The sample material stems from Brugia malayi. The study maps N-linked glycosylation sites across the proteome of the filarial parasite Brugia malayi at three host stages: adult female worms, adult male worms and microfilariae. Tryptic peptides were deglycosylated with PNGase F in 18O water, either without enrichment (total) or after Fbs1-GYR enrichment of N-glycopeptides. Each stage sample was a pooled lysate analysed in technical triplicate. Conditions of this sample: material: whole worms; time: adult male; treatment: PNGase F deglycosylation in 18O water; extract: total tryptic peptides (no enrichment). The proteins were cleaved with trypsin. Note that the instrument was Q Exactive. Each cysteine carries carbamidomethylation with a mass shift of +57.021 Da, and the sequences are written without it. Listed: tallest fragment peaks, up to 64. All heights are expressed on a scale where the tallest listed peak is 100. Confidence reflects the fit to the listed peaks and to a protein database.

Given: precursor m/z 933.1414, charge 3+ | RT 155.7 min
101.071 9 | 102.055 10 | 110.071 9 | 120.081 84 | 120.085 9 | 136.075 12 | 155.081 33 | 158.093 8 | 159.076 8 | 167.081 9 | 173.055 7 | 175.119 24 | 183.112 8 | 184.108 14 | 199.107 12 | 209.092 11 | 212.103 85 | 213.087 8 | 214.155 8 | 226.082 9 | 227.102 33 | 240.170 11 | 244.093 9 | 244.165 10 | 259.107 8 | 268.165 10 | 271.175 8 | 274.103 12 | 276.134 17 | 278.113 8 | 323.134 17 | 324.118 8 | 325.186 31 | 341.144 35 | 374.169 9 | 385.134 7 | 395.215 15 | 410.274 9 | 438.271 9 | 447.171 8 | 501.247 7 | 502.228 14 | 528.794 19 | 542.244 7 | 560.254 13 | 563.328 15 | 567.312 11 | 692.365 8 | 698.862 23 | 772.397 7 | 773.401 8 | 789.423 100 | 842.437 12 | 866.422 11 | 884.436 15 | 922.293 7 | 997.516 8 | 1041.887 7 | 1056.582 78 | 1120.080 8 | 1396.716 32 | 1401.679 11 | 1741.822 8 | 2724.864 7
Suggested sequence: ISETEPNILEFQPNEPGIPEFQIR (strong)
Elemental formula: C126H193N31O41; Calculated monoisotopic mass: 2796.3970 Da; Share of listed intensity explained: 82%; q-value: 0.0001; Protein's organism: Brugia malayi; Neutral mass: 2796.402 Da
Marked peaks: {"y1 +R": 175.119, "y4 +FQI": 563.328, "y5 +E": 692.365, "y6 +P": 789.423, "y6^2": 395.215, "y9 +PGI": 1056.582, "y9^2": 528.794, "y12 +PNE": 1396.716, "y12^2": 698.862, "b5": 560.254, "b8 +PNI": 884.436, "b9 +L": 997.516, "b12 +EFQ": 1401.679, "b15 +PNE": 1741.822, "y1-17": 158.093, "y2-17": 271.175, "y6-17": 772.397, "b2-18": 183.112, "b5-18": 542.244, "b8-18": 866.422, "int(PG)": 155.081, "int(PN-28)": 184.108, "int(EP-28)": 199.107, "int(EP-18)": 209.092, "int(PN)": 212.103, "int(NE-18)": 226.082, "int(EP)": 227.102, "int(NE)": 244.093, "int(PGI)": 268.165, "int(FQ)": 276.134, "int(EPN-18)": 323.134, "int(PNI)": 325.186, "int(EPN)": 341.144, "int(PEF)": 374.169, "int(PNIL)": 438.271, "int(SETE)": 447.171, "int(EFQP)": 502.228, "int(PNILE)": 567.312, "Imm-Q": 101.071, "Imm-E": 102.055, "Imm-F": 120.081}